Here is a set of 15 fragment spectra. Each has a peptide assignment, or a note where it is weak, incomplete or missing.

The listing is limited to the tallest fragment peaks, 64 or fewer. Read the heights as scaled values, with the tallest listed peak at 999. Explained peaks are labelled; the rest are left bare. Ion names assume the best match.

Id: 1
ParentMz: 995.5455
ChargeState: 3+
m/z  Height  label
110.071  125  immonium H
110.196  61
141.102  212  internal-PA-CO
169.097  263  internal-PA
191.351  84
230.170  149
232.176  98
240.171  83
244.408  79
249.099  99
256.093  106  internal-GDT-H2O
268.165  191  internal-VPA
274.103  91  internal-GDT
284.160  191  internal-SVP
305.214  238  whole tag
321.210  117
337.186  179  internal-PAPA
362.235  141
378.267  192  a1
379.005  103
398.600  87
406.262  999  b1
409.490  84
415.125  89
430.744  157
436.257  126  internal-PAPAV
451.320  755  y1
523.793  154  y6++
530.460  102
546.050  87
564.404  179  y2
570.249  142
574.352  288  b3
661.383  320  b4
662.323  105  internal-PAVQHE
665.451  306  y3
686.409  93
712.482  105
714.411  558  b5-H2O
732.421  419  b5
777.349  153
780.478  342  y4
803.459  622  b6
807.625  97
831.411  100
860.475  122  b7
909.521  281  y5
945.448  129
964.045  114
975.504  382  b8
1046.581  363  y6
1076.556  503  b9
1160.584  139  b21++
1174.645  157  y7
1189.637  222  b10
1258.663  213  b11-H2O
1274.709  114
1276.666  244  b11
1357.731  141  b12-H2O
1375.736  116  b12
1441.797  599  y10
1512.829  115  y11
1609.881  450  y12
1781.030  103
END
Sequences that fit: {"(tmtpro)-TPASAAGDTLSVPAPAVQHEDTIK(tmtpro)": 0.99}

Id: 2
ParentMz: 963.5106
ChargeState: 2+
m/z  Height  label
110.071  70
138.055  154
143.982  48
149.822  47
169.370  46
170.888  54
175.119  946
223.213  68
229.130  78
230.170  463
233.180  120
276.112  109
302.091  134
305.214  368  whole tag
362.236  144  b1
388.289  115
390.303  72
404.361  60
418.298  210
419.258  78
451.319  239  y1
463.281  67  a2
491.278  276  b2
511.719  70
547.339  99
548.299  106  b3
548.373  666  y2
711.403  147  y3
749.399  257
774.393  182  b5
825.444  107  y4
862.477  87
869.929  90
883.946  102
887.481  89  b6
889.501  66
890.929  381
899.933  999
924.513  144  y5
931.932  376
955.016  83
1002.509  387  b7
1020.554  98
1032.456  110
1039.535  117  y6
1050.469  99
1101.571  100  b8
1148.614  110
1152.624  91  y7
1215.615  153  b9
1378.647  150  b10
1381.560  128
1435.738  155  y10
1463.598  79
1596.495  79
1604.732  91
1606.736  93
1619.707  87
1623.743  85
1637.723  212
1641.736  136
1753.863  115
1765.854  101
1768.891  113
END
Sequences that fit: {"(tmtpro)-GEGPELDVNM(diox)PK(tmtpro)": 0.90}
Species: Mus musculus

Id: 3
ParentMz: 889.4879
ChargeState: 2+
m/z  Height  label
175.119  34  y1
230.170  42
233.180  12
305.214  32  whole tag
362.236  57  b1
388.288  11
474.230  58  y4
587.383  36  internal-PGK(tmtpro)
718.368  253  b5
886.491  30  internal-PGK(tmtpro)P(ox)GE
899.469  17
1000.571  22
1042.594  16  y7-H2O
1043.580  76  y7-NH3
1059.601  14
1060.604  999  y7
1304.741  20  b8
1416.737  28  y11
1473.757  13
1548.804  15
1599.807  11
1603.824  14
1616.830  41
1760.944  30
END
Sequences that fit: {"(tmtpro)-GPSGDPGK(tmtpro)P(ox)GER": 0.40}

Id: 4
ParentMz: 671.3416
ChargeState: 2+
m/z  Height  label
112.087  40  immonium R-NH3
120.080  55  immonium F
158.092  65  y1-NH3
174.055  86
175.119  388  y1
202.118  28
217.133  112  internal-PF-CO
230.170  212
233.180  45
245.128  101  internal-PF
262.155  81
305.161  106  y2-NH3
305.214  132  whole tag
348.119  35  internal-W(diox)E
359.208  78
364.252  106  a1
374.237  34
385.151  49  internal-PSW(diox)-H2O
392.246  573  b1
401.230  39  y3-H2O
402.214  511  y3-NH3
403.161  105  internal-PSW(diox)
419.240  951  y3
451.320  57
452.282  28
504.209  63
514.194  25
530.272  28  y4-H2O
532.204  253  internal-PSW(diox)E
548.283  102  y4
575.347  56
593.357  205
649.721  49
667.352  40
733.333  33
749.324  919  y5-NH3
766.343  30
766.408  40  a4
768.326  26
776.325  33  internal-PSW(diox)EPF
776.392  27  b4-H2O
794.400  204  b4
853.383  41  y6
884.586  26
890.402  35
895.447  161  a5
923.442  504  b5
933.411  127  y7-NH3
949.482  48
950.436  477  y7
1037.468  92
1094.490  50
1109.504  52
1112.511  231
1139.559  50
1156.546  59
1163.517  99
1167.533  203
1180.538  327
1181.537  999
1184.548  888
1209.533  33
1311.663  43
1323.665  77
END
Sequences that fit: {"(tmtpro)-SPSW(diox)EPFR": 0.90}
Species: Mus musculus

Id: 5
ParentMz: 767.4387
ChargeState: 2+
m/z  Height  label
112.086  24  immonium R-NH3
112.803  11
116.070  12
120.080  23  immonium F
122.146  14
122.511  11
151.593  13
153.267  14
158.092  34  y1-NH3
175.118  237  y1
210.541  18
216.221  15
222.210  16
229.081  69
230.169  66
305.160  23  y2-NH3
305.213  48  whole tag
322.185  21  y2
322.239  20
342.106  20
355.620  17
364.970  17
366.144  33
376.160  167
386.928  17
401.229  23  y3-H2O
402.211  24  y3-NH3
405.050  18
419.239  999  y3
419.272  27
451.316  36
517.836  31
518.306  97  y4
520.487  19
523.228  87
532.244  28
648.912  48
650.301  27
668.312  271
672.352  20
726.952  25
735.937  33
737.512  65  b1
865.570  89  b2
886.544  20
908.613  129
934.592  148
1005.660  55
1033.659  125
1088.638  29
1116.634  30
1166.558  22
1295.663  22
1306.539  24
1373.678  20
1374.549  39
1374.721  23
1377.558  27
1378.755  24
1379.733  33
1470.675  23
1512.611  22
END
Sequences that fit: {"[+304.2071]-K[+304.2071]QC[+45.9877]VPFR picked at isotope +2": 0.80}

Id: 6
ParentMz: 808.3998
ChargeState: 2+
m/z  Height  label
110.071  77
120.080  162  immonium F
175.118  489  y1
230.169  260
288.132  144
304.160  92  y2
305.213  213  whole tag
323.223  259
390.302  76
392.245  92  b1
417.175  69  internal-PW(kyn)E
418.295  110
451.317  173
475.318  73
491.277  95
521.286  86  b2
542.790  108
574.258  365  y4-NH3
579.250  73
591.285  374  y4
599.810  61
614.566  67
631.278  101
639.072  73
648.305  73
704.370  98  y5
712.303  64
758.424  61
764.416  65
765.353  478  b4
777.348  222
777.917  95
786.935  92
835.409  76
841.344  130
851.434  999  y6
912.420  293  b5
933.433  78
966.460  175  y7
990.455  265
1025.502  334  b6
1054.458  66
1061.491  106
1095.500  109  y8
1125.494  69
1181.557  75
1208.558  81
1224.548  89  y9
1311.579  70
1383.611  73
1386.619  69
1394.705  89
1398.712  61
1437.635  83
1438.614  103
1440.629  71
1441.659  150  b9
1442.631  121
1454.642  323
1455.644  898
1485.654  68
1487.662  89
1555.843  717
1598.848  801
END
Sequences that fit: {"(tmtpro)-SEEDFLPW(kyn)ER": 0.90}
Species: Mus musculus

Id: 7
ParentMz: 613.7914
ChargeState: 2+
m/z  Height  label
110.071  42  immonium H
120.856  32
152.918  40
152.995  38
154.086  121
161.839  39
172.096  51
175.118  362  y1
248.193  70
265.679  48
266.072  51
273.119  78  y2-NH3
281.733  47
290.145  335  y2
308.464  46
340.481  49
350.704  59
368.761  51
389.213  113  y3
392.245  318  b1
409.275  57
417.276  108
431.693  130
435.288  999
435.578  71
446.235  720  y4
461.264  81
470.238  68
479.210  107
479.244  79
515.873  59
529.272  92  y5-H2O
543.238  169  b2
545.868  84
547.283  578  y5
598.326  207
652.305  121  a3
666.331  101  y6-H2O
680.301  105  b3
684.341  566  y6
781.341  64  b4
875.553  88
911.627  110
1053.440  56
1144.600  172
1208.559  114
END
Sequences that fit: {"[+304.2071]-SC[+47.9847]HTGVDR": 0.40}

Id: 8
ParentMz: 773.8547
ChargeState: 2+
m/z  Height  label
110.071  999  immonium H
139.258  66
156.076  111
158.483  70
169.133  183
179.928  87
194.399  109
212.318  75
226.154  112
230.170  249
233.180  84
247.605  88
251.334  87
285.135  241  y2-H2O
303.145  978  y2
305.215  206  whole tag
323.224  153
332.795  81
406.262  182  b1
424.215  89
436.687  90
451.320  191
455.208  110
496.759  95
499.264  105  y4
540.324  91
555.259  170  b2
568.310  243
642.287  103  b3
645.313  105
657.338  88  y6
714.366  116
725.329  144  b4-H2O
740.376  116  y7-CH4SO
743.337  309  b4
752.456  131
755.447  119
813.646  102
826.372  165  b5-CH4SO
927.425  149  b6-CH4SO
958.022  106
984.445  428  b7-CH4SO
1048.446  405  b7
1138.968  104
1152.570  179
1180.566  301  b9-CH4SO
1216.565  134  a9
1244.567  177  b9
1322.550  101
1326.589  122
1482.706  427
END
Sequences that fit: {"[+304.2071]-TC[+45.9877]STM[+15.9949]TGPVHF": 0.80}

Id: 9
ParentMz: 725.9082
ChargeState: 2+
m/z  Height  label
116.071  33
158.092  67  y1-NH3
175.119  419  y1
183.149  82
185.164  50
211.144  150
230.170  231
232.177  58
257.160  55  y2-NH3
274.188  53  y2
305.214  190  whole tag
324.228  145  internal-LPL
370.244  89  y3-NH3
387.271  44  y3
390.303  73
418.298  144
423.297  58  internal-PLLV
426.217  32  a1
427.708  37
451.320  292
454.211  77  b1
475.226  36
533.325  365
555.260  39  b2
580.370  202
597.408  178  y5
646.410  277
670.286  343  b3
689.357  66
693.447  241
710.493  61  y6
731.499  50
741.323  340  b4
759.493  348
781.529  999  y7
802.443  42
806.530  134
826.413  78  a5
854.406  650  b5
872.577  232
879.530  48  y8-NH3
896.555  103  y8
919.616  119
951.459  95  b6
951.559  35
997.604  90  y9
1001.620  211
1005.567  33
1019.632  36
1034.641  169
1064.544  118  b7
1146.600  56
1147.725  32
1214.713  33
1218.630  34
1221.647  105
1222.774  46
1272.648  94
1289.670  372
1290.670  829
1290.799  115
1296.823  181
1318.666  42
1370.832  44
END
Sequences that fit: {"[+304.2071]-C[+45.9877]TDALPLLVR": 0.90}
Species: Mus musculus

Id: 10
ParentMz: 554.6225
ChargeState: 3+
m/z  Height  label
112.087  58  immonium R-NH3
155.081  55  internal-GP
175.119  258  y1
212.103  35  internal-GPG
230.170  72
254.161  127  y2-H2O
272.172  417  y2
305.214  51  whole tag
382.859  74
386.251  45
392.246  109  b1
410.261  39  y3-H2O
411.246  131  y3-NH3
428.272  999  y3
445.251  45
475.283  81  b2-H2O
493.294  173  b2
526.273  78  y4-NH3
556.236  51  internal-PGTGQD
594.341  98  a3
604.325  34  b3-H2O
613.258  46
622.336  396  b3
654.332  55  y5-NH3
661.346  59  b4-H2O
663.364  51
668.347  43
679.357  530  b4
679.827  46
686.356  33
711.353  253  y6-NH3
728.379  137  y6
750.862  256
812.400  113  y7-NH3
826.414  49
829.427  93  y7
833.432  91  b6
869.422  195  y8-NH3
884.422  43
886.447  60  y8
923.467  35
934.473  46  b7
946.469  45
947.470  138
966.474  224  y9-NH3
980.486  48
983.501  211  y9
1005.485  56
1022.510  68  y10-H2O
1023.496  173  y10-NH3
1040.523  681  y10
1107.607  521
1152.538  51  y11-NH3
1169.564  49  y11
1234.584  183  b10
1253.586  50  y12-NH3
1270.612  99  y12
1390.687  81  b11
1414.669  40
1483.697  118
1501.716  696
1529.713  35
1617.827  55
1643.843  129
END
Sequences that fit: {"(tmtpro)-STEGPGTGQDRPR": 0.99}
Species: Mus musculus

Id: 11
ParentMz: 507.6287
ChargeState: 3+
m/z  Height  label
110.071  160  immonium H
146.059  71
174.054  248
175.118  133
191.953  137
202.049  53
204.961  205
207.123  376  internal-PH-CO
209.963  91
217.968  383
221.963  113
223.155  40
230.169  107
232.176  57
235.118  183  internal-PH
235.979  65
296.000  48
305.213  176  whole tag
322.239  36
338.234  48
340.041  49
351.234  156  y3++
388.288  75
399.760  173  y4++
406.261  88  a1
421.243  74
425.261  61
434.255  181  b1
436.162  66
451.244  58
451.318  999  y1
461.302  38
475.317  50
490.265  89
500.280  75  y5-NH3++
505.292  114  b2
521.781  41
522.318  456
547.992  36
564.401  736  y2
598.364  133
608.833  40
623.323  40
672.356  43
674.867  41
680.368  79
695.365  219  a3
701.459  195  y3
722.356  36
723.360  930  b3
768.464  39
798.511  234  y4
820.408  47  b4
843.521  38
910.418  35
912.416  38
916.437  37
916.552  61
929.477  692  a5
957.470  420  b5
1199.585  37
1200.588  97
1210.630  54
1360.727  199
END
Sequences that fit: {"(tmtpro)-EAW(diox)PHIK(tmtpro)": 0.90}
Species: Mus musculus

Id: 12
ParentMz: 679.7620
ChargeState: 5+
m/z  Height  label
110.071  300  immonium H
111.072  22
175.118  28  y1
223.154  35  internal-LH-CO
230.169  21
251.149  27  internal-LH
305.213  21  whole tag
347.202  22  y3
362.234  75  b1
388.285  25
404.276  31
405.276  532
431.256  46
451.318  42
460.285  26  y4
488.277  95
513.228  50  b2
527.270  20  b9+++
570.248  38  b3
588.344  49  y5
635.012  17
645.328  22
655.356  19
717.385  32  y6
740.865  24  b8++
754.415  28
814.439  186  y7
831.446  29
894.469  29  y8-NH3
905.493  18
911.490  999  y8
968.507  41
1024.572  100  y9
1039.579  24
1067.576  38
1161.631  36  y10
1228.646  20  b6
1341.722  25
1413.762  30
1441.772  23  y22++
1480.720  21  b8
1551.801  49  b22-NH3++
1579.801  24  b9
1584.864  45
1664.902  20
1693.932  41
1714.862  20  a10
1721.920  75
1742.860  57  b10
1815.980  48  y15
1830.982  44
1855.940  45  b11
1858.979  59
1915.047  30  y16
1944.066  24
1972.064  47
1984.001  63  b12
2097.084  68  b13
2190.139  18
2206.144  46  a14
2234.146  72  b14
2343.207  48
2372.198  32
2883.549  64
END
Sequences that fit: {"[+304.2071]-GC[+47.9847]GPEK[+304.2071]DHVYLQLHHLPPEQLATR": 0.40}

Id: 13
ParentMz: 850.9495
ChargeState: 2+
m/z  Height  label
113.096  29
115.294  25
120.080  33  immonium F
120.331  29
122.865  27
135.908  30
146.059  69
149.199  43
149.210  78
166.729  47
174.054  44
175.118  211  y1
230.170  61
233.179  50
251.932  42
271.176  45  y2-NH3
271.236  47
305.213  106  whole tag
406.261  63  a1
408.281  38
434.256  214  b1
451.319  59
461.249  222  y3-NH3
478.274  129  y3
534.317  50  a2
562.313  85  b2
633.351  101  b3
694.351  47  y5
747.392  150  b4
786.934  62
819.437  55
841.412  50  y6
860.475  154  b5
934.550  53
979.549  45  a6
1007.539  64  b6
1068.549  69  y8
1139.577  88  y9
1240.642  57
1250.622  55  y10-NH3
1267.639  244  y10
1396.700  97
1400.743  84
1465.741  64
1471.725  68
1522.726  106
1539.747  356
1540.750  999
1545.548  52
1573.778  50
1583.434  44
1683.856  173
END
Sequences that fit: {"(tmtpro)-EQANLFSEW(kyn)LR": 0.90}
Species: Mus musculus

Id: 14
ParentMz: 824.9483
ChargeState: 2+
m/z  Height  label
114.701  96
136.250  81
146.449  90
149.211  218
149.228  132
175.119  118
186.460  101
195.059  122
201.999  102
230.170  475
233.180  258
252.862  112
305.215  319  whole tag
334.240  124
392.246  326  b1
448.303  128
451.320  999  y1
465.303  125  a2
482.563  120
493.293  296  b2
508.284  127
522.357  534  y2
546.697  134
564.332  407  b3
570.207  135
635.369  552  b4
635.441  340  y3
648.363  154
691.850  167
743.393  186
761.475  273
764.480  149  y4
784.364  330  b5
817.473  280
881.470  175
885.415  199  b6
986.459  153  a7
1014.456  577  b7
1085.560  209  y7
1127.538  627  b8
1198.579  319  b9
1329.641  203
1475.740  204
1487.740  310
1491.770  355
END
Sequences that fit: {"[+304.2071]-STAAC[+45.9877]TELAK[+304.2071]": 0.90}
Species: Mus musculus

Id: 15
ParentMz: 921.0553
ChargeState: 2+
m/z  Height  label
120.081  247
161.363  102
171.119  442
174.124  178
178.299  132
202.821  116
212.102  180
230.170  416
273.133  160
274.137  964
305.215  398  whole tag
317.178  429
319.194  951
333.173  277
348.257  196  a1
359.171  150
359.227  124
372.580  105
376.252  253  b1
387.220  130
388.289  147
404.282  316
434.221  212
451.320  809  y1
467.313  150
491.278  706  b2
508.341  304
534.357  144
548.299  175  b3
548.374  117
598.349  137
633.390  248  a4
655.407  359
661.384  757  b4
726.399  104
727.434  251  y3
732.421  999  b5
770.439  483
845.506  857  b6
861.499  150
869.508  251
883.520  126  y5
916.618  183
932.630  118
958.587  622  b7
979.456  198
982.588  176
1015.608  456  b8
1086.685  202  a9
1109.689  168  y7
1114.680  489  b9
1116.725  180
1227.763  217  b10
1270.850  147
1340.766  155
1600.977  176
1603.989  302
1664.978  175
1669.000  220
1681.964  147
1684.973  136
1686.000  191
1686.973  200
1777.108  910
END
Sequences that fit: {"(tmtpro)-ADGLAILGVLM(diox)K(tmtpro)": 0.90}

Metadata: Sample species: Mus musculus. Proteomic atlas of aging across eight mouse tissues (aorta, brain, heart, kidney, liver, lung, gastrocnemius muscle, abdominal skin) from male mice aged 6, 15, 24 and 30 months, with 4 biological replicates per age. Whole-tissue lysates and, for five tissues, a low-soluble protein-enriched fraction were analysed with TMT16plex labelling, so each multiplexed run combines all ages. The protein sample was treated with trypsin for digestion. Acquisition instrument: Orbitrap Fusion Lumos.